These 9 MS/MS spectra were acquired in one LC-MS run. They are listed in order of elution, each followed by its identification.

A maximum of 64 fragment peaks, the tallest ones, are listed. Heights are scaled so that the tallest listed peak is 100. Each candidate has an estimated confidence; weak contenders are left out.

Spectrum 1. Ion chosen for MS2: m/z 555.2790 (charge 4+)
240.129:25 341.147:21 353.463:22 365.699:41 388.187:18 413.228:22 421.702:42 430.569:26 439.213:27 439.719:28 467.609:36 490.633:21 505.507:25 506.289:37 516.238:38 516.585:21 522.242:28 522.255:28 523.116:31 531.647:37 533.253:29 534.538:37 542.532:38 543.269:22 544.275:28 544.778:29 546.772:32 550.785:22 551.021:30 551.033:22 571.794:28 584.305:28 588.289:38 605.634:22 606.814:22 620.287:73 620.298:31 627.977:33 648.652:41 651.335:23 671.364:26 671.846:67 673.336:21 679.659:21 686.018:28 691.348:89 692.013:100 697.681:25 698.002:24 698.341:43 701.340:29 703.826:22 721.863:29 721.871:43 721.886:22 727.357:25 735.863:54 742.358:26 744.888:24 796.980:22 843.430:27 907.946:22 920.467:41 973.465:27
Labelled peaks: 533.253 y4+, 620.287 y5+, 439.213 y7++, 606.814 b11++, 735.863 b13++, 843.430 b15++, 907.946 b16++, 605.634 b16+++, 648.652 b17+++, 691.348 b18+++, 516.238 y4-NH3+, 727.357 b13-NH3++, 550.785 parent-H2O++++, 551.021 parent-NH3++++, 439.719 y7++ isotope, 551.033 parent-H2O++++ isotope
Best match: ALSVREAREEAEEKSEEKQ
Posterior probability: 90%

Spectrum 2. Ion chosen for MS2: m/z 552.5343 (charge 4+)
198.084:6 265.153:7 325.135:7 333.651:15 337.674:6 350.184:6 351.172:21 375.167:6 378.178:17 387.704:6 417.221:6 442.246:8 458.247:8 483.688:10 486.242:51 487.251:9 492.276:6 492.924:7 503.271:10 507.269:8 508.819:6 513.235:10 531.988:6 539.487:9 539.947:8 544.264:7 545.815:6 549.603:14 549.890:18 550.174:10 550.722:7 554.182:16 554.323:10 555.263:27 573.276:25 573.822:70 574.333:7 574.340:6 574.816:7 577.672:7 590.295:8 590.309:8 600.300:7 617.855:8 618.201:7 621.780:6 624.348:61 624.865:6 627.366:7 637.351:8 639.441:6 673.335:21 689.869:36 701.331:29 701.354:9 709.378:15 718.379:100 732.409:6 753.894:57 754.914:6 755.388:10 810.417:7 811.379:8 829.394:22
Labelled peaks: 573.822 y10++, 624.348 y11++, 689.869 y12++, 718.379 y13++, 753.894 y14++, 486.242 b5+, 573.276 b6+, 701.331 b7+, 351.172 b7++, 829.394 b9+, 701.354 b20+++, 709.378 y13-H2O++, 555.263 b6-H2O+, 378.178 b8-NH3++, 811.379 b9-H2O+, 458.247 a5+, 673.335 a7+
Best match: SNRGASQAGMTGYGRPRQIIS
Posterior probability: 90%

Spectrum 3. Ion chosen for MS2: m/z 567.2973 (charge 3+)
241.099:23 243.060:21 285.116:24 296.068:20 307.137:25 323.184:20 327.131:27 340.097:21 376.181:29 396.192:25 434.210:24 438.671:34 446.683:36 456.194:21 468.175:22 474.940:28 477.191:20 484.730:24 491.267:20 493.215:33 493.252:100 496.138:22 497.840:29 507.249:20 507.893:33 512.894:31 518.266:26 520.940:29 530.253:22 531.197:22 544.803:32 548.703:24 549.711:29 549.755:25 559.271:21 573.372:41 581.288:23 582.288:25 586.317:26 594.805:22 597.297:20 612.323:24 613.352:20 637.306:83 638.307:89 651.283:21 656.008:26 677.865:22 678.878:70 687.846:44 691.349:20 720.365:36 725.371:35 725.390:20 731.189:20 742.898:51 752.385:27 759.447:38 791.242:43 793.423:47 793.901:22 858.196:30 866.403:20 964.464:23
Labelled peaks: 573.372 y5+, 759.447 y6+, 742.898 y13++, 793.423 y14++, 530.253 b5+, 327.131 b3-H2O+
Best match: NTEGKNPAEWAKNLK
Posterior probability: 90%

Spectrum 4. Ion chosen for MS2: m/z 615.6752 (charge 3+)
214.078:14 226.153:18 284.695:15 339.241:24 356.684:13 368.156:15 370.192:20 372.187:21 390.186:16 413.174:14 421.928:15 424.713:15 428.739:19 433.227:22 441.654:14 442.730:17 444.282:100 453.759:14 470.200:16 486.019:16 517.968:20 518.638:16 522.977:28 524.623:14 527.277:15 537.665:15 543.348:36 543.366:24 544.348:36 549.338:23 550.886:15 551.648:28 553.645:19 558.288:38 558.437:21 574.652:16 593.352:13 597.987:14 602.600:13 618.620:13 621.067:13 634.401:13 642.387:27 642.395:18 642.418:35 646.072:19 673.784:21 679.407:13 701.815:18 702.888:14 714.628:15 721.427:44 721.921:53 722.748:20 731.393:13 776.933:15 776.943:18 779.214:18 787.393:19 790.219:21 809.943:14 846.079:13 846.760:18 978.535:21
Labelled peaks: 444.282 y4+, 543.348 y5+, 642.418 y6+, 549.338 y12++, 642.387 y14++, 721.427 y16++, 776.943 y17-NH3++, 339.241 int(PKL)
Best match: SSTQSAVSKAGAGAVVPKLS
Posterior probability: 90%

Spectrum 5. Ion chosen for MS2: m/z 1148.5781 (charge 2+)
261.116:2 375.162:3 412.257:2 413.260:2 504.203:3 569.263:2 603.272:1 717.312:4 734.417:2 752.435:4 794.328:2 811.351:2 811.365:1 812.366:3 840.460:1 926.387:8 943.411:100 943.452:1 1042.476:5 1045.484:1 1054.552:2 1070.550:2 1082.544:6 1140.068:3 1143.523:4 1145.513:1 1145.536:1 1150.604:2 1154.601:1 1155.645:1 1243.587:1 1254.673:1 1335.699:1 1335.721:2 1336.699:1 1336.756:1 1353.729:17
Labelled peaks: 261.116 y2+, 375.162 y3+, 504.203 y4+, 603.272 y5+, 717.312 y6+, 943.411 y8+, 1042.476 y9+, 1143.523 y10+, 412.257 b4+, 752.435 b8+, 1054.552 b11+, 1254.673 b13+, 1353.729 b14+, 926.387 y8-NH3+, 734.417 b8-H2O+, 1335.721 b14-H2O+, 1336.699 b14-NH3+, 1140.068 parent-NH3++
Best match: LAVQGPSVSSQVTVPENVENQN
Posterior probability: 99%

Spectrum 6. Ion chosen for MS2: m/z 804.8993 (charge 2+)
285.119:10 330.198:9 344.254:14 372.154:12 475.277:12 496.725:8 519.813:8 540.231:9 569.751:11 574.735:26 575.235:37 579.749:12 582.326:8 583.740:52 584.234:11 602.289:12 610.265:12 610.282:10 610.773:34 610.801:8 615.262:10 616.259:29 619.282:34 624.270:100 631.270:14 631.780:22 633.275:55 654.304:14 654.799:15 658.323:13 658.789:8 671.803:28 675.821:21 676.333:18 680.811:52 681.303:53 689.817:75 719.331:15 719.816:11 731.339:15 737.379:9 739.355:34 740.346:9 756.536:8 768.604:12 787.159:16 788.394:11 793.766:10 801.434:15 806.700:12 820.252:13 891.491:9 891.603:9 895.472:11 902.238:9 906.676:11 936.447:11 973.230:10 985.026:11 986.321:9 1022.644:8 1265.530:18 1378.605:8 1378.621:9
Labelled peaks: 344.254 y3+, 719.331 b9+, 540.231 b12++, 583.740 b13++, 1265.530 b14+, 633.275 b14++, 1378.621 b15+, 689.817 b15++, 739.355 b16++, 285.119 b4-H2O+, 372.154 b5-H2O+, 574.735 b13-H2O++, 624.270 b14-H2O++, 680.811 b15-H2O++, 681.303 b15-NH3++
Best match: ASSGSSGGKMDNSVLVL
Posterior probability: 90%

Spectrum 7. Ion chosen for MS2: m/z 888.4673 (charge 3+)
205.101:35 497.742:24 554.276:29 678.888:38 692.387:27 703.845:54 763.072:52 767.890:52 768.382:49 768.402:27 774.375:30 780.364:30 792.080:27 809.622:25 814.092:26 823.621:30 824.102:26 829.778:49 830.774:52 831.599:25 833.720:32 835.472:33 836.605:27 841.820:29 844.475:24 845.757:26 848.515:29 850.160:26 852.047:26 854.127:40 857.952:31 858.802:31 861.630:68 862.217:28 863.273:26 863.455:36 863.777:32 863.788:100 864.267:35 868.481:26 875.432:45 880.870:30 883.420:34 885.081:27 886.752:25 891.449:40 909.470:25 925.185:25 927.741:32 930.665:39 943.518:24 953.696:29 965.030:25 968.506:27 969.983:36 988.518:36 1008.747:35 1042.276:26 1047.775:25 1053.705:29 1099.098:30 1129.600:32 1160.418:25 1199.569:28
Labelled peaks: 1129.600 y11+, 678.888 y13++, 835.472 y16++, 780.364 b6+, 497.742 b8++, 554.276 b9++, 703.845 b12++, 767.890 b13++
Best match: [+42.0106]-SRELHDVDLAEVKPLVEKGESITG
Posterior probability: 85%

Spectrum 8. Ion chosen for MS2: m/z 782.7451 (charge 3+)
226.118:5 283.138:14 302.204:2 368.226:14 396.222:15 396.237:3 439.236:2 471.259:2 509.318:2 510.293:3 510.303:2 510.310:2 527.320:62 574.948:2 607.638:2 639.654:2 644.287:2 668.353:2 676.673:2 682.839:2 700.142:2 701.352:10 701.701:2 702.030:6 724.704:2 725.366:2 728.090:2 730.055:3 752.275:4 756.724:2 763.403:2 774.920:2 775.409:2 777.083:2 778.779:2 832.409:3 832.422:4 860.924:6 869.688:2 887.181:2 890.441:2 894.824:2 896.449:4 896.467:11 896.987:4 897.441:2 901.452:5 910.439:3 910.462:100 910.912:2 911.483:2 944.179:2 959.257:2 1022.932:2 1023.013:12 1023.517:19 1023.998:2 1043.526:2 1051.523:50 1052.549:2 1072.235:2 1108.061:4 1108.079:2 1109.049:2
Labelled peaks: 302.204 y3+, 527.320 y5+, 725.366 b13++, 832.409 b15++, 860.924 b16++, 910.462 b17++, 1023.013 b19++, 1051.523 b20++, 1108.061 b21++, 510.293 y5-NH3+, 901.452 b17-H2O++, 226.118 int(PQ), 283.138 int(PQG), 396.222 int(PQGI), 1023.517 b19++ isotope
Best match: SPFNGVRDRAYVSVDGVPQGIL
Posterior probability: 90%

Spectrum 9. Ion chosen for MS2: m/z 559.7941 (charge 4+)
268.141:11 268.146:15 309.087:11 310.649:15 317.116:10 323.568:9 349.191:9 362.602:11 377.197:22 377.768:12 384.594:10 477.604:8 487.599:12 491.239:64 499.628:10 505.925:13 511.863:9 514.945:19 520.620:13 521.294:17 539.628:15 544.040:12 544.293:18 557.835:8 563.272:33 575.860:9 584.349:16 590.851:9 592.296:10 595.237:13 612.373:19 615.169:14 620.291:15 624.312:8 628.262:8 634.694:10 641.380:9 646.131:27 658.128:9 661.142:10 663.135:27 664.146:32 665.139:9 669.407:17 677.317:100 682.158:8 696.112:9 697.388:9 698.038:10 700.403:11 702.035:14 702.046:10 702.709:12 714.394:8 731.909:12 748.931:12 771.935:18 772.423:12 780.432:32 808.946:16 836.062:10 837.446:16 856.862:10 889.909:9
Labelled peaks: 731.909 y12++, 780.432 y13++, 520.620 y13+++, 808.946 y14++, 539.628 y14+++, 837.446 y15++, 377.197 b3+, 563.272 b4+, 620.291 b5+, 310.649 b5++, 677.317 b6+, 702.035 b18+++, 592.296 a5+
Best match: RGYWGGPAFLRKLFHLGM[+15.9949]N
Posterior probability: 90%

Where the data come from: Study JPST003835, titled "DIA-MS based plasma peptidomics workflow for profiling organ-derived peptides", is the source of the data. The sample is from Mus musculus. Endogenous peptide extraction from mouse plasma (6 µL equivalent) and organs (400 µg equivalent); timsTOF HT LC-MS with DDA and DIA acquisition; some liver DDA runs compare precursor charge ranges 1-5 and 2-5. Prep note: protease digestion skipped. Measured on timsTOF HT.